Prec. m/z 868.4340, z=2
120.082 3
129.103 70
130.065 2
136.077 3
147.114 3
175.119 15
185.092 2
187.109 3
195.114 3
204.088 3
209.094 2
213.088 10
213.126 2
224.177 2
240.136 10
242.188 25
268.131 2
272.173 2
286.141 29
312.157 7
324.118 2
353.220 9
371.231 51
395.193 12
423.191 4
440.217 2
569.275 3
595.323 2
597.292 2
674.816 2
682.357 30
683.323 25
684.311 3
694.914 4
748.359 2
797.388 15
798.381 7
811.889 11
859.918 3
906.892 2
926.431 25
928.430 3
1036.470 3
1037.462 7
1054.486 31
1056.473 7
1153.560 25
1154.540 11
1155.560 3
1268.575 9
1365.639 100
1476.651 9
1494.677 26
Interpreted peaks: immonium F = 120.082 | y1 = 175.119 | int(PD-28) = 185.092 | int(PD) = 213.088 | b2-18 = 224.177 | b2 = 242.188 | int(PDV) = 312.157 | b3-18 = 353.220 | b3 = 371.231 | int(PDVQ) = 440.217 | y5 = 595.323 | y12-17^2 = 674.816 | y6 = 682.357 | y12^2 = 683.323 | y7 = 797.388 | y14^2 = 811.889 | p-17^2 = 859.918 | y8 = 926.431 | y9-18 = 1036.470 | y9-17 = 1037.462 | y9 = 1054.486 | y10 = 1153.560 | y11 = 1268.575 | y12 = 1365.639 | y13-18 = 1476.651 | y13 = 1494.677
Suggested sequence: IKEPDVQEDSSSFVR (99%)
Modified residues: none; Chemical formula: C74H118N20O28; Calculated monoisotopic mass: 1734.8424 Da; Mass error: +6.3 ppm; Matched intensity: 69%; Bond coverage: 11 of 14; Observed mass: 1734.853 Da

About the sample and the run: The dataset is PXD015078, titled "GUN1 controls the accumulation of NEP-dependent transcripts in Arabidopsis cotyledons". Species sampled: Arabidopsis thaliana. The sample: strain: Col-0; genotype: wild type; material: seedlings (cotyledons); treatment: lincomycin; time: 6 days after sowing; extract: soluble protein fraction. Proteins were proteolysed with trypsin. Source instrument: Q Exactive.